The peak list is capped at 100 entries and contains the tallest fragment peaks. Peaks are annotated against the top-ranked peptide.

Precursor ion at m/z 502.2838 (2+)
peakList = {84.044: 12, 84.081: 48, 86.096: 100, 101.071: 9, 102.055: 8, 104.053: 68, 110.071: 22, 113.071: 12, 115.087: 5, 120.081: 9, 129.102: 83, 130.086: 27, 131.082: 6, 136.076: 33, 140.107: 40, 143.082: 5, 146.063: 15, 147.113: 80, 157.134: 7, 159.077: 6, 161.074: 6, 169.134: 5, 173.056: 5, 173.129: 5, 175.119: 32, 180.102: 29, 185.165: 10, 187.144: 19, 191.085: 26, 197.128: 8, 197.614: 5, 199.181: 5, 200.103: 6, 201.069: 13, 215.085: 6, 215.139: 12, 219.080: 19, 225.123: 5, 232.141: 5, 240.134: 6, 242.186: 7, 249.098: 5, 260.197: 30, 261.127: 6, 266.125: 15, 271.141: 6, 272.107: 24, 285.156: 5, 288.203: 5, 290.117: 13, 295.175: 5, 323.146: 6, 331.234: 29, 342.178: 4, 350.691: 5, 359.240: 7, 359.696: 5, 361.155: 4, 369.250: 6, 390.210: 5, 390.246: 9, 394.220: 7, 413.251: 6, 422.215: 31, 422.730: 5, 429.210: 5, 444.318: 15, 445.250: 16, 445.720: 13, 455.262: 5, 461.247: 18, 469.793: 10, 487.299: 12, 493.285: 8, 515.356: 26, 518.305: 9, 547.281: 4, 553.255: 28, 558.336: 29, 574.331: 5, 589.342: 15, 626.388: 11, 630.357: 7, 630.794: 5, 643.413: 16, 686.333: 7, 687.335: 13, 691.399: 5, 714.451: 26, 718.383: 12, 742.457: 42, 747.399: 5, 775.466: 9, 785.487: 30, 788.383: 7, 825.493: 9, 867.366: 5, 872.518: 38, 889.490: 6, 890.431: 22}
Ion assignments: y1 (147.11), y2 (331.23), y3 (444.32), y4 (515.36), y5 (643.41), y6 (714.45), y7 (785.49), y8 (872.52), b2 (219.08), b3 (290.12), b4 (361.16), y1-H2O (129.10), y1-NH3 (130.09), y5-NH3 (626.39), b2-H2O (201.07), b3-H2O (272.11), a2 (191.09), internal AAQ (271.14), internal AAQA (342.18), internal ALK(prop) (369.25), Q-NH3 immonium (84.04), K-NH3 immonium (84.08), L/I immonium (86.10), Q immonium (101.07), M immonium (104.05)
Leading candidate: MSAAQALK(prop)K (confidence 0.90)
Modified residues: propionylation on K8
Precursor mass error: -0.2 ppm
Bond coverage: 8 of 8
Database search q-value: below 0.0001
From protein: Plectin (PLEC, Q15149)

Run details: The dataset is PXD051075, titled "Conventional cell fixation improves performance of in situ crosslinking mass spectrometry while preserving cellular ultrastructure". The study's record names Escherichia coli and Homo sapiens. Sample conditions: strain: A549; material: cells; treatment: no fixation; dose: 1 mM labeling reagent; time: 30 min labeling; medium: Ham's F-12K with 10% FBS. The proteins were cleaved with trypsin. Spectra were recorded on Orbitrap Eclipse using HCD fragmentation.